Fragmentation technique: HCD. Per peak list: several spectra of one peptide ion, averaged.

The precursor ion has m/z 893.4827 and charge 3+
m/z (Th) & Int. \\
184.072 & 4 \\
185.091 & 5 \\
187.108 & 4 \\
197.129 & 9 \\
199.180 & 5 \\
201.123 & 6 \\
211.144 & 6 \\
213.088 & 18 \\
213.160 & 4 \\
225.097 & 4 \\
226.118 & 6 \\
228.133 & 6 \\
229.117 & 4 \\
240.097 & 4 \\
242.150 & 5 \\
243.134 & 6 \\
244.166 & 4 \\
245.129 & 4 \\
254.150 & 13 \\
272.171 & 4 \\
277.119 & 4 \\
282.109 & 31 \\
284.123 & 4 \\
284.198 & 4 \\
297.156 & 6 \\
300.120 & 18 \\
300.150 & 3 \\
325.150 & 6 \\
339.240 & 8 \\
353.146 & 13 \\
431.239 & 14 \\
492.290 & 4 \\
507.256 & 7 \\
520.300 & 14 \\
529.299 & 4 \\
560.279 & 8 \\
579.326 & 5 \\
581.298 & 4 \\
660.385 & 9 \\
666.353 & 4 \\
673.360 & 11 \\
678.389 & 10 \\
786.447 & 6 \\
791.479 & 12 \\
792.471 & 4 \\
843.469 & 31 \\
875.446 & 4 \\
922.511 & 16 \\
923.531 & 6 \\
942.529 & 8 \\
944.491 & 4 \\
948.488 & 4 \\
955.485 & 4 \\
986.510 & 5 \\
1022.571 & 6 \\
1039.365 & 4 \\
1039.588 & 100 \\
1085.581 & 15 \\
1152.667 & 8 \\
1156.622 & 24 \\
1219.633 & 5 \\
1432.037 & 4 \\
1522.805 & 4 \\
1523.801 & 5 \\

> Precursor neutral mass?
Applying (m/z − 1.00728) × 3 yields 2677.426 Da.

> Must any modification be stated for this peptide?
Negative.

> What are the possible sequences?
1) GLLAHSVLMYAPDSALPVGLIEQQR	99%

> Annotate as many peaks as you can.
431.239	y3
560.279	y4
673.360	y5
786.447	y6
843.469	y7
942.529	y8
1039.588	y9
520.300	y9++
1152.667	y10
1522.805	y14
944.491	y17++
284.198	b3
492.290	b5
579.326	b6
678.389	b7
791.479	b8
922.511	b9
1085.581	b10
1156.622	b11
1022.571	y9-NH3
660.385	b7-H2O
185.091	internal-PD-CO
187.108	internal-SV
197.129	internal-PV
211.144	internal-LP
213.088	internal-PD
213.160	internal-VL
225.097	internal-HS
243.134	internal-IE
245.129	internal-LM
254.150	internal-PVG
282.109	internal-PDS-H2O
284.123	internal-APD
300.120	internal-PDS
507.256	internal-VLMY
581.298	internal-PDSALP
792.471	b8 13C
1523.801	y14 13C

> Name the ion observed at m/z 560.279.
The peak at m/z 560.279 is y4: the last 4 residues (EQQR), charge 1+.

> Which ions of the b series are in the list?
b3, b5, b6, b7, b8, b9, b10 and b11.

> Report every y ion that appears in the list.
y3, y4, y5, y6, y7, y8, y9, y10, y14 and y17.